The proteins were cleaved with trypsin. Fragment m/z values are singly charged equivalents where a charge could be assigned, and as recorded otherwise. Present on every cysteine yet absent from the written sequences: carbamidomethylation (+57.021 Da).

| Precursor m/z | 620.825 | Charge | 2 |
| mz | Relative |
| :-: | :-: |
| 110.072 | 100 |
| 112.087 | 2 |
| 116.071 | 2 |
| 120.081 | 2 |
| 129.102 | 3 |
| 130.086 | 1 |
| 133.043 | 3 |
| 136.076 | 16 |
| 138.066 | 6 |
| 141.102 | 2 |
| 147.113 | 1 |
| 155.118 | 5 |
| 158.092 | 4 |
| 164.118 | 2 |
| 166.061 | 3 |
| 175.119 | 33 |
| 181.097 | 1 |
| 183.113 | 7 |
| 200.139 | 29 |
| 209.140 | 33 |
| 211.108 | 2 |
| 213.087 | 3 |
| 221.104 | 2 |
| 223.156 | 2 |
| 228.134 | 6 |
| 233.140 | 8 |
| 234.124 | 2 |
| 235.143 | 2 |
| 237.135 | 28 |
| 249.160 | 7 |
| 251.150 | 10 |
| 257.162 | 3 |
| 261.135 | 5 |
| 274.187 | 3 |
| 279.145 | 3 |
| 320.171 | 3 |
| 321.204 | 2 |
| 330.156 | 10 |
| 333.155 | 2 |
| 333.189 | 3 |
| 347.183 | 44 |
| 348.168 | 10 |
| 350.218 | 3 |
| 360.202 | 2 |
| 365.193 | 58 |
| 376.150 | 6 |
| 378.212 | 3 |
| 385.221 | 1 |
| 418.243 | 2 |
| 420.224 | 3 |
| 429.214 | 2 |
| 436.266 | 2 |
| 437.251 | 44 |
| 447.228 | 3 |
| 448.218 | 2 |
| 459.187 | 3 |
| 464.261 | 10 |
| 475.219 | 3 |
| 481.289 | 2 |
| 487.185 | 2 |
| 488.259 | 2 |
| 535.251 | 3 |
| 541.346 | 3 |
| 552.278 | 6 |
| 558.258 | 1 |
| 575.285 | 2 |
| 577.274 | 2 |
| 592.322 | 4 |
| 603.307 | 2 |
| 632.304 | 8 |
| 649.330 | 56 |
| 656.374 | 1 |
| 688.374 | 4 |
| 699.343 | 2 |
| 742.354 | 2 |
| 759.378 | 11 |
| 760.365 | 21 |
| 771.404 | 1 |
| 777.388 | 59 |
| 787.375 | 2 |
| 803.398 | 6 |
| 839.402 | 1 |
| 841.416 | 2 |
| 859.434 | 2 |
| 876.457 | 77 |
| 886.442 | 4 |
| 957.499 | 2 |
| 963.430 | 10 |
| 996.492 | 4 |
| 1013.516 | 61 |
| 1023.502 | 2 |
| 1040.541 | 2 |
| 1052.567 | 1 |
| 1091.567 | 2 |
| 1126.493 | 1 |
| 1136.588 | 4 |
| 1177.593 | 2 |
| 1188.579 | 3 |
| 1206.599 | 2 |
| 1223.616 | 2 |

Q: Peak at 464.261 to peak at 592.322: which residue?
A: The spacing comes out at 128.061. That corresponds to glutamine (Q), residue mass 128.059.

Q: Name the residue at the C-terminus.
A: That is arginine (R).

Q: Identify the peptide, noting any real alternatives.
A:
  NLHVQPDYVR (confidence 0.99)

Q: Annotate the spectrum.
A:
mz,ion
175.12,y1 +R
274.19,y2 +V
437.25,y3 +Y
552.28,y4 +D
649.33,y5 +P
777.39,y6 +Q
876.46,y7 +V
1013.52,y8 +H
228.13,b2 +NL
365.19,b3 +H
464.26,b4 +V
592.32,b5 +Q
158.09,y1-NH3
257.16,y2-NH3
420.22,y3-NH3
535.25,y4-NH3
632.30,y5-NH3
759.38,y6-H2O
760.37,y6-NH3
859.43,y7-NH3
996.49,y8-NH3
211.11,b2-NH3
347.18,b3-H2O
348.17,b3-NH3
787.38,b7-NH3
200.14,a2
436.27,a4
209.14,internal-HV-CO
213.09,internal-PD
223.16,internal-LH-CO
237.14,internal-HV
251.15,internal-LH
350.22,internal-LHV
376.15,internal-PDY
475.22,internal-PDYV
110.07,imm. H
112.09,imm. R-NH3
136.08,imm. Y

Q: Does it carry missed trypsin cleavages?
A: No site was missed.

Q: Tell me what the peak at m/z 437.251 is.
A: That's y3 at m/z 437.251, in other words the last 3 residues (YVR), charge 1+.